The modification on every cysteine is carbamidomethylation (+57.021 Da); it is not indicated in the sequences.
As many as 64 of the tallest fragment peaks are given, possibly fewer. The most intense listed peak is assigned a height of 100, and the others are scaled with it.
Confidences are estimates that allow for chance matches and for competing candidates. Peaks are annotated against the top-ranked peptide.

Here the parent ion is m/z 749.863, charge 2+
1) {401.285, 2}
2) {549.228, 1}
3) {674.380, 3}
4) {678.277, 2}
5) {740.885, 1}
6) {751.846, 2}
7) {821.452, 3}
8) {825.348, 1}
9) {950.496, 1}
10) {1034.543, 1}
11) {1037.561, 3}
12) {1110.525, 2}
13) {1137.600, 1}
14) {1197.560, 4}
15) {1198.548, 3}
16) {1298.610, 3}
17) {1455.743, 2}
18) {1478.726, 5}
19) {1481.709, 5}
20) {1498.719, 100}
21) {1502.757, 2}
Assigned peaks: 401.285 y3+ +ILR, 674.380 y6+ +TGD, 821.452 y7+ +F, 950.496 y8+ +E, 1110.525 y9+ +C, 1197.560 y10+ +S, 1298.610 y11+ +T, 549.228 b4+, 678.277 b5+ +E, 825.348 b6+ +F, 1498.719 precursor+
Match: K(lac)TSCEFTGDILR
Conf.: probable
PTMs: lactylation on K1
Formula: C63H103N17O23S
Theoretical neutral mass: 1497.7133 Da
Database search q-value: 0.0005
Protein match: V-type proton ATPase subunit B, brain isoform (Atp6v1b2, P62814)
Protein positions: 109-120
Species: Mus musculus
Residues the ladder does not order: T7-D9, I10-R12

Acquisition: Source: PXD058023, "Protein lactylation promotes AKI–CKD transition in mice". Organism(s): Mus musculus. Sample details: material: kidney. Proteins were cut into peptides with trypsin. Measurements were performed with timsTOF Pro as the instrument. Fragments with a clear isotope pattern were recalculated as singly charged ions.